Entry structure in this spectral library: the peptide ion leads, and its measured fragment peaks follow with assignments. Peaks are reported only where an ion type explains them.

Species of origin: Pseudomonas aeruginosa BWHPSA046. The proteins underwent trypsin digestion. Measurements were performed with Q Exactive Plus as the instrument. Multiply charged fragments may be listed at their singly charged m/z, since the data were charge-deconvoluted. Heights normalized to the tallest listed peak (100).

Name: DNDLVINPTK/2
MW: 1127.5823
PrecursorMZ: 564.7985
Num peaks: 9
84.081 13 immonium K-NH3
86.097 100 immonium L/I
129.102 79 y1-H2O
147.113 29 y1
230.078 19 b2
345.103 30 b3
459.256 13 y4
572.340 20 y5
671.409 42 y6
Estimated probability: 0.99

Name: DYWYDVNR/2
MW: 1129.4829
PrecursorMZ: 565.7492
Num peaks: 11
87.056 9 immonium N
136.075 36 immonium Y
159.091 100 immonium W
175.119 22 y1
251.102 80 a2
279.096 10 b2
388.230 26 y3
503.258 31 y4
666.319 86 y5
835.376 18 y6-NH3
852.395 69 y6
Estimated probability: 0.99